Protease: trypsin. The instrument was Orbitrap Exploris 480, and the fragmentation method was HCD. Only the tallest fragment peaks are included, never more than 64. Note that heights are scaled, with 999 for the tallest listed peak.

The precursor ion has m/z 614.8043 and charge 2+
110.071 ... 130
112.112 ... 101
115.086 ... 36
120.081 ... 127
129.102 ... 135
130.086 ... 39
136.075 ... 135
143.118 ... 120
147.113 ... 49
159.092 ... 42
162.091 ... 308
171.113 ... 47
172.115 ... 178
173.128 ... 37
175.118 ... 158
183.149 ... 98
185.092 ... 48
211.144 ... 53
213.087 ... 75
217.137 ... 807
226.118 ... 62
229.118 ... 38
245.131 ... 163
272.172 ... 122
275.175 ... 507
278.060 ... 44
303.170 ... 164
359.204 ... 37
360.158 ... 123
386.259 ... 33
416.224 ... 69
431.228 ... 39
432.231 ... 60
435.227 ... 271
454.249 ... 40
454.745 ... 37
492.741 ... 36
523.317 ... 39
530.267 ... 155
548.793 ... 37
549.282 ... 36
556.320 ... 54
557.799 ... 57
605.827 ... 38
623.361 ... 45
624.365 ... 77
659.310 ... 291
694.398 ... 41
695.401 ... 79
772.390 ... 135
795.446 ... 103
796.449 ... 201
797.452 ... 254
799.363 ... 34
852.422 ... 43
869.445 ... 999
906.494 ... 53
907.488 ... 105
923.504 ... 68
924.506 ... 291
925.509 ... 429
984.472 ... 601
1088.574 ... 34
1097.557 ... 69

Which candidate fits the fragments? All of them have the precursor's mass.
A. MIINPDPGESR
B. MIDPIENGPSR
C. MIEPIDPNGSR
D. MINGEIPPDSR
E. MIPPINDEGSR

(B)
Matching the b and y ions to the spectrum gives 6 for A, 14 for B, 7 for C, 7 for D and 6 for E.

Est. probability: 99%
Interpreted peaks:
175.118: y1
359.204: y3
416.224: y4
530.267: y5
659.310: y6
772.390: y7
869.445: y8
435.227: y8^2
984.472: y9
492.741: y9^2
1097.557: y10
549.282: y10^2
245.131: b2
360.158: b3
852.422: y8-NH3
217.137: a2
183.149: int. PI-CO
185.092: int. PS
211.144: int. PI
213.087: int. DP
229.118: int. ID